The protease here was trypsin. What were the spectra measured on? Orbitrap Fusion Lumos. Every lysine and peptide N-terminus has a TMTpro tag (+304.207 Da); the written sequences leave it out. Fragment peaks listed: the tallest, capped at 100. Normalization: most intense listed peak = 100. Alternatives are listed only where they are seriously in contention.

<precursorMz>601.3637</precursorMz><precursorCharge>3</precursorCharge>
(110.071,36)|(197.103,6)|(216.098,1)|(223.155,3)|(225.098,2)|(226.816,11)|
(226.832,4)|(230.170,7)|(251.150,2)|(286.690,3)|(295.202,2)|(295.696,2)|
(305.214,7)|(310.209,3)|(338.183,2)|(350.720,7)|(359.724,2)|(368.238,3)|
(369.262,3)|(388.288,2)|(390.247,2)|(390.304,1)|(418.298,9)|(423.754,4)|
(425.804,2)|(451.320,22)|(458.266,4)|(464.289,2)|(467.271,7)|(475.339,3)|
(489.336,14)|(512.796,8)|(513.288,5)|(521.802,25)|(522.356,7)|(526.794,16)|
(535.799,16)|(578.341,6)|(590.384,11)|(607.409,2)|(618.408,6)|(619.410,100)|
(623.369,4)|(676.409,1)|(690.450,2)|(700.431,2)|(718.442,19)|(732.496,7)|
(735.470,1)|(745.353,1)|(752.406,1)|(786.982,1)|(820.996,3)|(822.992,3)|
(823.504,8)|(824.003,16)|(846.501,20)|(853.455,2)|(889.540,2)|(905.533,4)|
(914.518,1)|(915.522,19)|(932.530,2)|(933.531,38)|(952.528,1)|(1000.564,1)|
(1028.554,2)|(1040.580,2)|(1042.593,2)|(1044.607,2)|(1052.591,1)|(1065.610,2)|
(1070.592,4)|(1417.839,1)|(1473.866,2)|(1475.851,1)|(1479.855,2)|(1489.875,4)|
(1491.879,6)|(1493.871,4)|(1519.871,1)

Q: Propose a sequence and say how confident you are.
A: LATQQSHIPAK
Match confidence: 99%

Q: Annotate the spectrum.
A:
| m/z | ion |
|---|---|
| 110.071 | imm. H |
| 197.103 | internal SH-CO |
| 216.098 | internal QS |
| 223.155 | internal HI-CO |
| 225.098 | internal SH |
| 251.150 | internal HI |
| 305.214 | whole tag |
| 310.209 | y3++ |
| 338.183 | internal SHI |
| 390.304 | a1 |
| 418.298 | b1 |
| 451.320 | y1 |
| 489.336 | b2 |
| 522.356 | y2 |
| 526.794 | b7-H2O++ |
| 535.799 | b7++ |
| 590.384 | b3 |
| 619.410 | y3 |
| 690.450 | a4 |
| 700.431 | b4-H2O |
| 718.442 | b4 |
| 732.496 | y4 |
| 846.501 | b5 |
| 905.533 | a6 |
| 915.522 | b6-H2O |
| 933.531 | b6 |
| 1042.593 | a7 |
| 1070.592 | b7 |
Looks chimeric with: KIVTEGDK (3+), giving y3 623.369, y4 752.406, y5 853.455, y6 952.528, y7 1065.610